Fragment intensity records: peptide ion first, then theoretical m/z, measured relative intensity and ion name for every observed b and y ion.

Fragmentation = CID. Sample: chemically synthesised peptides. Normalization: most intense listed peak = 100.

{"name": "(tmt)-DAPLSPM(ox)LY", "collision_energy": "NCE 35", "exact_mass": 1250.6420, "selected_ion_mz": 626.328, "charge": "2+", "peaks": {"1070.575": [3, "b8"],"957.491": [22, "b7"],"836.422": [5, "y7"],"713.403": [100, "b5"],"539.253": [76, "y4"],"513.287": [14, "b3"],"442.201": [3, "y3"],"416.234": [16, "b2"],"345.197": [5, "b1"],"295.165": [5, "y2"]}}

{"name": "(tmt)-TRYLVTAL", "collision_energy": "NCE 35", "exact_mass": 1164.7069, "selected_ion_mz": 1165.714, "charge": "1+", "peaks": {"1034.620": [100, "b7"],"963.582": [34, "b6"],"862.535": [36, "b5"],"835.504": [27, "y7"],"763.466": [25, "b4"],"650.382": [14, "b3"],"487.319": [34, "b2"],"331.218": [3, "b1"]}}

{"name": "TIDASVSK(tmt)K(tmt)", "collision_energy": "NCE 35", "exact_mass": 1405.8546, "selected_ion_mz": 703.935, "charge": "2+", "peaks": {"1192.730": [3, "y7"],"1031.593": [9, "b8"],"1006.666": [6, "y5"],"919.634": [8, "y4"],"820.566": [18, "y3"],"733.534": [5, "y2"],"674.336": [28, "b7"],"653.411": [13, "y8(2+)"],"596.869": [27, "y7(2+)"],"587.304": [5, "b6"],"539.355": [100, "y6(2+)"],"516.300": [7, "b8(2+)"],"503.837": [19, "y5(2+)"],"488.235": [2, "b5"],"460.321": [4, "y4(2+)"],"401.203": [2, "b4"],"376.276": [35, "y1"],"330.166": [1, "b3"],"215.139": [1, "b2"]}}

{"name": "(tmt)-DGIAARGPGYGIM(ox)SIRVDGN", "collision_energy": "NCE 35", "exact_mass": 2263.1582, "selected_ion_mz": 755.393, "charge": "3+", "peaks": {"960.491": [22, "y19(2+)"],"931.001": [33, "b16(2+)"],"907.430": [22, "y8"],"804.402": [11, "y15(2+)"],"796.409": [11, "b14(2+)"],"726.351": [22, "y14(2+)"],"697.840": [100, "y13(2+)"],"679.375": [11, "b12(2+)"],"673.363": [11, "y6"],"657.377": [11, "b5"],"620.803": [11, "y11(2+)"],"407.243": [11, "b6(2+)"],"345.197": [22, "b1"]}}

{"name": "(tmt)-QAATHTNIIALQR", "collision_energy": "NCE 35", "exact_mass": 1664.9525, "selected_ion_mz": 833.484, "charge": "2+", "peaks": {"1491.848": [43, "b12"],"1363.790": [21, "b11"],"1308.738": [93, "y12"],"1250.705": [32, "b10"],"1237.701": [68, "y11"],"1179.668": [36, "b9"],"1166.664": [86, "y10"],"1066.584": [75, "b8"],"1065.616": [100, "y9"],"953.500": [39, "b7"],"928.557": [75, "y8"],"839.457": [4, "b6"],"827.510": [7, "y7"],"746.428": [18, "b12(2+)"],"738.410": [43, "b5"],"713.467": [25, "y6"],"682.398": [14, "b11(2+)"],"654.873": [11, "y12(2+)"],"625.856": [71, "b10(2+)"],"619.354": [11, "y11(2+)"],"601.351": [71, "b4"],"600.383": [39, "y5"],"590.338": [43, "b9(2+)"],"583.836": [21, "y10(2+)"],"533.796": [57, "b8(2+)"],"500.303": [71, "b3"],"487.299": [36, "y4"],"477.254": [36, "b7(2+)"],"429.266": [54, "b2"],"416.262": [11, "y3"],"358.229": [68, "b1"],"303.178": [14, "y2"]}}

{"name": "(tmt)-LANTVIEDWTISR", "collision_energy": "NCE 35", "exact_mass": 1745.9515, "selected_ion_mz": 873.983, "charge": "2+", "peaks": {"1572.847": [6, "b12"],"1404.712": [22, "y12"],"1372.731": [4, "b10"],"1333.675": [12, "y11"],"1271.683": [4, "b9"],"1219.632": [8, "y10"],"1118.584": [12, "y9"],"1085.604": [80, "b8"],"1019.516": [14, "y8"],"970.577": [18, "b7"],"906.432": [8, "y7"],"841.534": [61, "b6"],"777.389": [20, "y6"],"728.450": [27, "b5"],"702.859": [6, "y12(2+)"],"667.341": [6, "y11(2+)"],"662.362": [100, "y5"],"629.382": [18, "b4"],"610.320": [4, "y10(2+)"],"528.334": [8, "b3"],"476.283": [2, "y4"],"414.291": [12, "b2"],"343.254": [14, "b1"]}}

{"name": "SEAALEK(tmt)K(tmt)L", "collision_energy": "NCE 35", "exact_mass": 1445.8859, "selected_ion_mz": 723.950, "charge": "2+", "peaks": {"1230.819": [1, "y7"],"1159.781": [5, "y6"],"1088.744": [9, "y5"],"975.660": [22, "y4"],"958.541": [14, "b7"],"846.618": [16, "y3"],"680.434": [7, "y8(2+)"],"658.403": [57, "b8(2+)"],"615.913": [100, "y7(2+)"],"601.283": [2, "b6"],"580.394": [26, "y6(2+)"],"544.876": [21, "y5(2+)"],"489.360": [14, "y2"],"488.334": [11, "y4(2+)"],"479.774": [3, "b7(2+)"],"472.240": [1, "b5"],"359.156": [3, "b4"],"288.119": [5, "b3"],"217.082": [2, "b2"]}}

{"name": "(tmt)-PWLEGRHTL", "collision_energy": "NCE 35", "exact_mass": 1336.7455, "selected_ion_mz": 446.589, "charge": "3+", "peaks": {"825.458": [2, "y7"],"755.429": [35, "b4"],"712.374": [35, "y6"],"626.386": [38, "b3"],"603.833": [50, "b8(2+)"],"583.331": [48, "y5"],"553.309": [100, "b7(2+)"],"526.310": [3, "y4"],"513.302": [52, "b2"],"506.272": [3, "y8(2+)"],"484.779": [13, "b6(2+)"],"413.233": [10, "y7(2+)"],"370.208": [23, "y3"],"356.690": [12, "y6(2+)"],"292.169": [43, "y5(2+)"],"233.150": [15, "y2"],"132.102": [2, "y1"]}}